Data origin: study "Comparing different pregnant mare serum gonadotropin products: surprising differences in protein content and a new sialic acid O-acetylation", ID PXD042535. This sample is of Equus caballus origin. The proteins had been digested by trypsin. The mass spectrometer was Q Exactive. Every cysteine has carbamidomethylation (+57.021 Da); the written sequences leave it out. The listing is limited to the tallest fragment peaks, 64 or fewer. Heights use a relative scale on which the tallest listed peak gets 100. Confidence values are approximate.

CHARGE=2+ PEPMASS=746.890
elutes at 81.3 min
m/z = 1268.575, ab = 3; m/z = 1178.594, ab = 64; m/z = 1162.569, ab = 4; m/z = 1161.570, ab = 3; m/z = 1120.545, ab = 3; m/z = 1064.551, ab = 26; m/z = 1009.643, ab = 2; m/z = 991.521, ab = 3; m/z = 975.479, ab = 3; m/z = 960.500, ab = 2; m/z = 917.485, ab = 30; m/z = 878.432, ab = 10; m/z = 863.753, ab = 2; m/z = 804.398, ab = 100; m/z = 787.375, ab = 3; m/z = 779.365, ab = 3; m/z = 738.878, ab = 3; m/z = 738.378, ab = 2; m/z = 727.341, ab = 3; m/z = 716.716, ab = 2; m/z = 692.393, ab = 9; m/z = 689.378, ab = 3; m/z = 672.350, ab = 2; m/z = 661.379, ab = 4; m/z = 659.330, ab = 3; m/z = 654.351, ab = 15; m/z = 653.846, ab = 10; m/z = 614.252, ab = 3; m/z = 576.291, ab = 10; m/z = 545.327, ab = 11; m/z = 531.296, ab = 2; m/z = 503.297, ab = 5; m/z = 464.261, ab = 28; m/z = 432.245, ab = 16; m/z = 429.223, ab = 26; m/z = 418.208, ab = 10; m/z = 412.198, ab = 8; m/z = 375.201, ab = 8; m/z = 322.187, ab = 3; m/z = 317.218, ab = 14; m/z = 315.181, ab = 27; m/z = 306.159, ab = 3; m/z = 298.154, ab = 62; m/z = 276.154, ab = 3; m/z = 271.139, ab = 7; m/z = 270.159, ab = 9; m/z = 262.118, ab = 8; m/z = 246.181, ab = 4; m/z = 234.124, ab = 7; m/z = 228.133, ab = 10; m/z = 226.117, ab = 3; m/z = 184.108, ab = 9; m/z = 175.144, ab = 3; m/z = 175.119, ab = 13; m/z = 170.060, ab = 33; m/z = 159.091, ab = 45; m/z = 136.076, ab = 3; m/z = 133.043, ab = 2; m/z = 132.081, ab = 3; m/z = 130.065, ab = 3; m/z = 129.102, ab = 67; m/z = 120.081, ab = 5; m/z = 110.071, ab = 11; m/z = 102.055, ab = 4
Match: WKNFIGPADAAFR
Probability: 0.99
Other possibilities: nothing close
From protein: Hemopexin (HPX, F6X1I8)
Protein positions: 92-104
Organism: Equus caballus
Observed mass: 1491.765 Da
Order taken from the database: G6-D9
Fragment annotation:
imm F 120.081
imm W 159.091
y1 175.119
int. GPA 226.117
int. NF-CO 234.124
int. NF 262.118
b2-NH3 298.154
b2 315.181
y2 322.187
int. NFI 375.201
b3-NH3 412.198
b3 429.223
y4 464.261
int. KNFI 503.297
b4 576.291
y12 2+ 653.846
y12 2+ isotope 654.351
a5 661.379
b5-NH3 672.350
b5 689.378
prec-NH3 2+ 738.378
prec-NH3 2+ isotope 738.878
y8-NH3 787.375
y8 804.398
y9 917.485
y10 1064.551
y11-NH3 1161.570
y11 1178.594